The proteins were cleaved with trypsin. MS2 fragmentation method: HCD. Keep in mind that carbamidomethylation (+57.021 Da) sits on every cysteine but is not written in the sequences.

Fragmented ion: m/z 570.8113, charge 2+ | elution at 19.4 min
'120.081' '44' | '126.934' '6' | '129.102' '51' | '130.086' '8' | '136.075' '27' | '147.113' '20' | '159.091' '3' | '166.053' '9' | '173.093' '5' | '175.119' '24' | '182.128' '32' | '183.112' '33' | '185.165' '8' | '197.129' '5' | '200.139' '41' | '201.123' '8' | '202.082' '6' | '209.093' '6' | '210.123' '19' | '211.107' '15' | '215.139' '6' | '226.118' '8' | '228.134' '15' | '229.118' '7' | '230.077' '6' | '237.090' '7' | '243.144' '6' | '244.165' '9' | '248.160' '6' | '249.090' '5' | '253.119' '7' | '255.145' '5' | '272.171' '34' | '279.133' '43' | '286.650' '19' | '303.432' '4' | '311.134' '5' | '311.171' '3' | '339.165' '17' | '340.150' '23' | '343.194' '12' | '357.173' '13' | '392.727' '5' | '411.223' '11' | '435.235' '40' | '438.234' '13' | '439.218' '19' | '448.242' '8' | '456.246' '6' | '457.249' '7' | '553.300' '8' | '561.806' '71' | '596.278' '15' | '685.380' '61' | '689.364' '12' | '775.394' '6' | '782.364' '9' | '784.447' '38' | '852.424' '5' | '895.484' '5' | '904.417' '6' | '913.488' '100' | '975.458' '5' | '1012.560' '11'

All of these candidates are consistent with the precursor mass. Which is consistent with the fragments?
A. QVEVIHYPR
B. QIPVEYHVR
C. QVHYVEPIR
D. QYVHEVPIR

Which one? A, QVEVIHYPR. Matching the b and y ions to the spectrum gives 14 for A, 2 for B, 5 for C and 2 for D.

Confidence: very high
Peaks accounted for:
imm Y: 136.075
y1+: 175.119
a2+: 200.139
int. VE-CO: 201.123
b2-H2O+: 210.123
b2-NH3+: 211.107
b2+: 228.134
int. VE: 229.118
y2-NH3+: 255.145
y2+: 272.171
y4++: 286.650
b3-H2O+: 339.165
b3-NH3+: 340.150
y5++: 343.194
b3+: 357.173
y6++: 392.727
y3+: 435.235
b4-H2O+: 438.234
b4-NH3+: 439.218
y7-H2O++: 448.242
b4+: 456.246
y7++: 457.249
p-H2O++: 561.806
y5+: 685.380
b6-NH3+: 689.364
y6+: 784.447
b7-NH3+: 852.424
y7-H2O+: 895.484
y7+: 913.488
y8+: 1012.560